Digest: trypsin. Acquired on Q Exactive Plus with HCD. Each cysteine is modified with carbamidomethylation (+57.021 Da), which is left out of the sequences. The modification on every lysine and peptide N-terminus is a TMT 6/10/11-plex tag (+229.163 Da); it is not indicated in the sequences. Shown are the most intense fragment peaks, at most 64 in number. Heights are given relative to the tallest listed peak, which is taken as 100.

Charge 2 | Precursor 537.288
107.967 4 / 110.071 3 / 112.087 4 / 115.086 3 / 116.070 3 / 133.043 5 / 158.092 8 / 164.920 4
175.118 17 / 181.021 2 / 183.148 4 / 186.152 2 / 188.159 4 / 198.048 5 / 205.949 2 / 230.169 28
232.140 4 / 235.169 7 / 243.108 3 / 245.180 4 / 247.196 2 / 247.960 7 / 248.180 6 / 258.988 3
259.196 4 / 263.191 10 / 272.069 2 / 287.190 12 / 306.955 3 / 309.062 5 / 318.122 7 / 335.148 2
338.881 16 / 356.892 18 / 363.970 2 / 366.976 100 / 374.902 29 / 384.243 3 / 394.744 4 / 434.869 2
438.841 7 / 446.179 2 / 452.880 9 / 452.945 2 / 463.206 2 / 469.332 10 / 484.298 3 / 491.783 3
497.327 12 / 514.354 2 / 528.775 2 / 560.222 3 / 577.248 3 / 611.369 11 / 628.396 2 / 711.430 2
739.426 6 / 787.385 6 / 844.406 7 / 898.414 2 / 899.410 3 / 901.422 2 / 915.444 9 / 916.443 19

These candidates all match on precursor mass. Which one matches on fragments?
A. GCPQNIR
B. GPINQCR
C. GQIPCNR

Option B, GPINQCR. Ion types: b and y; matched: 3 for A, 10 for B and 3 for C.

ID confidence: high
Labelled peaks: imm R-17 (112.087) | imm C(cam) (133.043) | y1-17 (158.092) | y1 (175.118) | whole tag (230.169) | a1 (259.196) | b1 (287.190) | y2-17 (318.122) | y2 (335.148) | b2 (384.243) | y3-17 (446.179) | y3 (463.206) | a3 (469.332) | b3 (497.327) | parent-17^2+ (528.775) | y4-17 (560.222) | y4 (577.248) | b4 (611.369) | a5 (711.430) | b5 (739.426) | y6 (787.385)